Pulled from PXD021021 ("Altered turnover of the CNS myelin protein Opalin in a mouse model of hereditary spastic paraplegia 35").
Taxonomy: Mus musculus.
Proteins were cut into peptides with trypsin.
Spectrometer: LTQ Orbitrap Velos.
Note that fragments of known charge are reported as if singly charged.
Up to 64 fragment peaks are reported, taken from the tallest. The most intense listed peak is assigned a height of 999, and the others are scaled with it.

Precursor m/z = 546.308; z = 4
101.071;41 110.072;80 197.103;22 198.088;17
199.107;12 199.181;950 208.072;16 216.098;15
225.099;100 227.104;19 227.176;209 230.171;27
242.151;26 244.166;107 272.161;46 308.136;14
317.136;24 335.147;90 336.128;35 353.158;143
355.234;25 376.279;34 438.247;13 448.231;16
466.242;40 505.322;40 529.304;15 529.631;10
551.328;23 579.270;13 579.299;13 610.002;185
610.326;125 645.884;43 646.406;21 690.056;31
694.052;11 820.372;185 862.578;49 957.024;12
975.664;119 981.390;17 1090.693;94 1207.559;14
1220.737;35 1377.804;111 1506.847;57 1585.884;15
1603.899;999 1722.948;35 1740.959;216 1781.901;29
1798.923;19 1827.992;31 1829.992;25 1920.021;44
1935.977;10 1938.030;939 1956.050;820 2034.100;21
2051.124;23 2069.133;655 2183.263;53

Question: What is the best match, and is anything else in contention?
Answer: LIQSHPESAEDLK(tmt)EK(tmt), probability 99%

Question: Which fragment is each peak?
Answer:
101.071	Imm-Q
110.072	Imm-H
197.103	SH-CO internal
198.088	QS-H2O internal
199.107	PE-CO internal
199.181	a2
216.098	QS internal
225.099	SH internal
227.104	PE internal
227.176	b2
230.171	intact tag
242.151	IQ internal
335.147	QSH-H2O internal
353.158	QSH internal
355.234	b3
376.279	y1
466.242	IQSH internal
505.322	y2
610.002	y12+++
645.884	y7++
862.578	y3
975.664	y4
1090.693	y5
1207.559	b11
1377.804	y8
1506.847	y9
1585.884	y10-H2O
1603.899	y10
1722.948	y11-H2O
1740.959	y11
1827.992	y12
1938.030	y13-H2O
1956.050	y13
2051.124	y14-H2O
2069.133	y14

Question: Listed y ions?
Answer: y1, y2, y3, y4, y5, y7, y8, y9, y10, y11, y12, y13 and y14.

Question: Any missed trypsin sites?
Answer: 1, namely after K13.